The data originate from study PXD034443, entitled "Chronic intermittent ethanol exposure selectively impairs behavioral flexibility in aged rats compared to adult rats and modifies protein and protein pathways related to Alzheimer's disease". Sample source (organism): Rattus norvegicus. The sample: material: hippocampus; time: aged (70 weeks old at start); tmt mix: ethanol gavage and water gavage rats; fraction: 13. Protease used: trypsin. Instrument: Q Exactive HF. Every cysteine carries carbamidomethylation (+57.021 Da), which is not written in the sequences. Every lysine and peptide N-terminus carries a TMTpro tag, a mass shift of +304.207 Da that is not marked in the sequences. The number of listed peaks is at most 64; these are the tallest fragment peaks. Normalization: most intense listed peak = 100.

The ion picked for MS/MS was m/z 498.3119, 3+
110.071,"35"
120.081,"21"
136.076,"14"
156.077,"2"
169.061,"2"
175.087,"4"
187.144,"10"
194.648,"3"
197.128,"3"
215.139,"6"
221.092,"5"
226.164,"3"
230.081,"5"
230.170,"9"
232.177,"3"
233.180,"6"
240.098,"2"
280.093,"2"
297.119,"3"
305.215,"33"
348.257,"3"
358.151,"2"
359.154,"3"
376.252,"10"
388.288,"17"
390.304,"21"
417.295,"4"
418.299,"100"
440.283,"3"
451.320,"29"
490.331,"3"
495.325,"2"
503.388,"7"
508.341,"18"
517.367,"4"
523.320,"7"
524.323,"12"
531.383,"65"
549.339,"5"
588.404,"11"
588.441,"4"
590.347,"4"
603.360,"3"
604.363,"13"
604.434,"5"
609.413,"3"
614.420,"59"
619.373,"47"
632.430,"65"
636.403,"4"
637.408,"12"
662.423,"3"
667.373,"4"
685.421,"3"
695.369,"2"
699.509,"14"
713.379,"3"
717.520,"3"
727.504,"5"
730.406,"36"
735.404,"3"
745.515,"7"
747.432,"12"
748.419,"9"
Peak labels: y_1 = 451.320 | y_1(2+) = 226.164 | y_2 = 508.341 | y_3 = 619.373 | y_4 = 748.419 | b_1 = 418.299 | b_2 = 531.383 | b_3 = 632.430 | b_4 = 745.515 | y_2-18 = 490.331 | y_4-18 = 730.406 | b_3-18 = 614.420 | b_4-18 = 727.504 | a_1 = 390.304 | a_2 = 503.388 | a_3 = 604.434 | a_4 = 717.520 | internal Q[-17.0265]G = 169.061 | internal IT-28 = 187.144 | internal IT-18 = 197.128 | internal IT = 215.139 | tag ion = 305.215
Candidates:
  LITLEQ[-17.0265]GK | low
Neutral mass: 1491.914 Da